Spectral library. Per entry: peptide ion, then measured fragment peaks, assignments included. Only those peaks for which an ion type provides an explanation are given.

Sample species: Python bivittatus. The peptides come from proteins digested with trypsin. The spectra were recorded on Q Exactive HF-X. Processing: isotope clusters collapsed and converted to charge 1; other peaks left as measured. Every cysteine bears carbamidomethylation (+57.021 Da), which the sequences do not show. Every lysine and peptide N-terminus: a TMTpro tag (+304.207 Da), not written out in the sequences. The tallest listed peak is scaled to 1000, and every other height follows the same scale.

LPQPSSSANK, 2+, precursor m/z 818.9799
418.298 (1000) [b1]
994.548 (733) [y7]
1219.660 (681) [y9]
1636.951 (477) [precursor]
390.303 (349) [a1]
305.214 (245) [whole tag]
643.409 (194) [b3]
451.320 (133) [y1]
565.363 (114) [y2]
226.118 (101) [internal PQ]
636.400 (78) [y3]
723.431 (70) [y4]
1202.637 (68) [y9-NH3]
615.415 (47) [a3]
976.537 (38) [y7-H2O]
1186.637 (35) [b9]
977.524 (34) [y7-NH3]
897.495 (34) [y6]
1105.582 (28) [y8-NH3]
1201.652 (22) [y9-H2O]
198.124 (20) [internal PQ-CO]
1001.561 (18) [b7]
914.524 (18) [b6]
809.973 (18) [precursor-H2O^2+]
515.351 (16) [b2]
1122.608 (16) [y8]
548.335 (15) [y2-NH3]
1072.597 (15) [b8]
Confidence: confident, 99%